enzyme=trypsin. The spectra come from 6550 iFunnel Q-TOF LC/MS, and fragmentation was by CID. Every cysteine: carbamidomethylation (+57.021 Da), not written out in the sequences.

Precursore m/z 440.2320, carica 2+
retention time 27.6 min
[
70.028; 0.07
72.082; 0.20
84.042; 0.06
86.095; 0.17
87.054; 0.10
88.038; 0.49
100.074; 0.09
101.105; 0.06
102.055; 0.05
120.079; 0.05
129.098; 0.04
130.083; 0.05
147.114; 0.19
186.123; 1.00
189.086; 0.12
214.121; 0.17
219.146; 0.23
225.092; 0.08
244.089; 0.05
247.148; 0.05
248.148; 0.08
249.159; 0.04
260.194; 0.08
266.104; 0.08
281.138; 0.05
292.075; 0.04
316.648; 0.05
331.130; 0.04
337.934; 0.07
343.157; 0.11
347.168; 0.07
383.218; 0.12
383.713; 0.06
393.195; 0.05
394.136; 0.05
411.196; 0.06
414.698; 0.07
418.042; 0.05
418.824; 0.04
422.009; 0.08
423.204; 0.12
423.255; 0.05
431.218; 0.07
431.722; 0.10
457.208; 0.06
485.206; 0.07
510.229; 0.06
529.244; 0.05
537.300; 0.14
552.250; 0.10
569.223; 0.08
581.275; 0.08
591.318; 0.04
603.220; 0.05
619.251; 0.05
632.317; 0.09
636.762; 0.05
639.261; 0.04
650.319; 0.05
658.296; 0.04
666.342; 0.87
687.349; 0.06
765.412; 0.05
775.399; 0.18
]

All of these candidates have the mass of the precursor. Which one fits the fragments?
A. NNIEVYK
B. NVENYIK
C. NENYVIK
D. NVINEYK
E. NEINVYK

B. Matches among the b and y ions: 3 for A, 10 for B, 5 for C, 5 for D and 4 for E.

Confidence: firm
Explained peaks:
ion	m/z
a2	186.123
y5	666.342
Imm-V	72.082
y1	147.114
b2	214.121
Imm-L/I	86.095
y4	537.300
y6^2	383.218
b3	343.157
a1	87.054
p-NH3^2	431.722
y2	260.194
Imm-K	101.105
b4	457.208
y6	765.412
internal EN	244.089
Imm-E	102.055
y3	423.255